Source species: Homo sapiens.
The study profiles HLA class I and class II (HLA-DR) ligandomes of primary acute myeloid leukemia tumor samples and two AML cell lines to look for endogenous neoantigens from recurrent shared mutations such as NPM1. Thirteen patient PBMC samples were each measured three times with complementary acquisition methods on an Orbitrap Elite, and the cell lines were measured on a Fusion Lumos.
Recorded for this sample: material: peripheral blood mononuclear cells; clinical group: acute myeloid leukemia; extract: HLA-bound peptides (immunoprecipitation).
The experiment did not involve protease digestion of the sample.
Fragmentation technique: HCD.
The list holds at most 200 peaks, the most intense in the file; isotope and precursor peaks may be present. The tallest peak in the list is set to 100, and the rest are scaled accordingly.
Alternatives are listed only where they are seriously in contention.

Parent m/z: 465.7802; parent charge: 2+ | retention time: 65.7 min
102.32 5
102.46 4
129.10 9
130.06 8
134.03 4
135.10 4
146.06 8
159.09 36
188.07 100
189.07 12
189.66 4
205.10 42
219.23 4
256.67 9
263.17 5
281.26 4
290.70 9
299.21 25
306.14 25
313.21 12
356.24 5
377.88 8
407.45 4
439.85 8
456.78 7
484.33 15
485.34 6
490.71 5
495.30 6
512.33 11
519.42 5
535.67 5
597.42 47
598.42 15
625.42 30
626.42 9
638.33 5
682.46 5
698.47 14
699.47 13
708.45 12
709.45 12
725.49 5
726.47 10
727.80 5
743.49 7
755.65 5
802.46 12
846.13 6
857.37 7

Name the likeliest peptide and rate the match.
KVRGALTW
Confidence: probable, 95%

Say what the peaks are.
205.10 is y1 +W, 306.14 is y2 +T, 802.46 is y7, 512.33 is b5, 256.67 is b5^2+, 625.42 is b6 +L, 313.21 is b6^2+, 726.47 is b7 +T, 495.30 is b5-NH3, 708.45 is b7-H2O, 484.33 is a5, 597.42 is a6, 456.78 is parent-H2O^2+, 159.09 is imm(W), 598.42 is a6 isotope, 626.42 is b6 isotope